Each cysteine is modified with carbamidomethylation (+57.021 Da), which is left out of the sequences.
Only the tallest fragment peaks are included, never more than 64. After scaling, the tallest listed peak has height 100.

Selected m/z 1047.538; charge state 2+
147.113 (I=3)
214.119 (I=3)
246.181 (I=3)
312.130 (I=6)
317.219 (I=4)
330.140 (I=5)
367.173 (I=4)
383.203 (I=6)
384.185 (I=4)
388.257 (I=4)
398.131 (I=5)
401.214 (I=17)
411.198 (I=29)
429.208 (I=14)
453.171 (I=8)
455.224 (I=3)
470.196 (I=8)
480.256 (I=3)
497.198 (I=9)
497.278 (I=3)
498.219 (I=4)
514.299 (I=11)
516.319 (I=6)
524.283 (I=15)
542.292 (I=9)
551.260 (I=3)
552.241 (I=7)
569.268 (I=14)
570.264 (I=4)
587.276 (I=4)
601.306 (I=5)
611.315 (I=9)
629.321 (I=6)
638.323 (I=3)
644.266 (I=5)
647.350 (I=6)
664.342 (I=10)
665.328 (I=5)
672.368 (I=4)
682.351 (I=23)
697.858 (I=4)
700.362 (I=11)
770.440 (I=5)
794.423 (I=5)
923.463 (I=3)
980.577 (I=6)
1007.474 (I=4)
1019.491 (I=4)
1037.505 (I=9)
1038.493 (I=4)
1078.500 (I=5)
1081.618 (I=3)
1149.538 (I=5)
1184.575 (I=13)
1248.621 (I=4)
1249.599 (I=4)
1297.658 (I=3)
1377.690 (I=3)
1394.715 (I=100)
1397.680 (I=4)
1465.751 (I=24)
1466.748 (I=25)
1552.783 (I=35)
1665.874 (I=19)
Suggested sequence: GGTGGVLSAPIFNEFMQAAVK
How sure: 0.99
Elemental formula: C94H148N24O28S | Calculated monoisotopic mass: 2093.0616 Da | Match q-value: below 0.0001 | Order taken from the database: G1-G5
Fragment assignments: 1394.72 y12; 1552.78 y14; 411.20 b6-H2O; 1466.75 y13+i; 1465.75 y13; 682.35 b9-H2O; 1665.87 y15; 401.21 a6; 524.28 b7-H2O; 429.21 b6; 1184.58 y10; 700.36 b9; 514.30 a7; 542.29 b7; 611.32 b8-H2O; 1037.51 y9; 647.35 y6; 312.13 b5-H2O; 629.32 b8; 516.32 y5; 794.42 y7; 330.14 b5; 317.22 y3; 672.37 a9; 388.26 y4; 1019.49 y9-H2O; 697.86 y12(2+); 923.46 y8; 246.18 y2; 1297.66 y11; 1377.69 y12-NH3; 214.12 internal GGV; 147.11 y1

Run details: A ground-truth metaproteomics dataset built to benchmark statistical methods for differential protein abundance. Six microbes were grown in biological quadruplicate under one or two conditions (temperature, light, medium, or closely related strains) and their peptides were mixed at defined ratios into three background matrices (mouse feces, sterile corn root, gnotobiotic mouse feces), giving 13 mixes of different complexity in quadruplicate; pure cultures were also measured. Protein digestion was performed with trypsin. Fragment spectra were generated by HCD and measured on Orbitrap Exploris 480.